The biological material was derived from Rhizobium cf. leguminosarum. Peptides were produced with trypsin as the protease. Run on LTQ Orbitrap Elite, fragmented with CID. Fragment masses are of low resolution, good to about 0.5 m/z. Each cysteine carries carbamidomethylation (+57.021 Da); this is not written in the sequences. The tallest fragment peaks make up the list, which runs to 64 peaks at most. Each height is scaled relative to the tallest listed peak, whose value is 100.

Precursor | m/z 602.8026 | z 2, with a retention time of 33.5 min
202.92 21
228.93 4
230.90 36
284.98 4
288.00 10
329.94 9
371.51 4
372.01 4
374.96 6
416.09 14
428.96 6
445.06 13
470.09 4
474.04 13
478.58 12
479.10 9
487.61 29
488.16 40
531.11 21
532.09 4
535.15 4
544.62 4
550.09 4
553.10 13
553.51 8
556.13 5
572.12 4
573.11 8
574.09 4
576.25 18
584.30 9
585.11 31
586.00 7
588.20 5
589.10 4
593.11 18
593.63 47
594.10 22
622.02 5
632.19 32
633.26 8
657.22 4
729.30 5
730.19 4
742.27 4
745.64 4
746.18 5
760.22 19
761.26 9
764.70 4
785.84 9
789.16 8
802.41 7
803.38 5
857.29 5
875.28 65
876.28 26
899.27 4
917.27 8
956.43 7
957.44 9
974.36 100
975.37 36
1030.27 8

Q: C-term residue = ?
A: Arginine, i.e. R.

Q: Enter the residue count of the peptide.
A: 11 residues long.

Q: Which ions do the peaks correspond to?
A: 288.00 is y2 +LR, 416.09 is y4 +GA, 531.11 is y5 +D, 632.19 is y6 +T, 760.22 is y7 +Q, 875.28 is y8 +D, 974.36 is y9 +V, 488.16 is y9²⁺, 553.10 is y10²⁺ +M, 230.90 is b2 +VM, 329.94 is b3 +V, 445.06 is b4 +D, 573.11 is b5 +Q, 789.16 is b7 +TD, 917.27 is b9 +GA, 1030.27 is b10 +L, 742.27 is y7-H2O, 857.29 is y8-H2O, 478.58 is y9-H2O²⁺, 556.13 is b5-NH3, 657.22 is b6-NH3, 899.27 is b9-H2O, 202.92 is a2, 593.63 is parent-H2O²⁺, 532.09 is y5+i, 633.26 is y6+i, 761.26 is y7+i, 876.28 is y8+i, 975.37 is y9+i

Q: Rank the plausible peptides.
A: {"VMVDQTDGALR": 0.99}

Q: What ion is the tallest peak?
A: That's y9 at m/z 974.36, in other words the last 9 residues (VDQTDGALR), charge 1+.

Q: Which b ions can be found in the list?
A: b2, b3, b4, b5, b7, b9 and b10.

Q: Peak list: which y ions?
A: y2, y4, y5, y6, y7, y8, y9 and y10.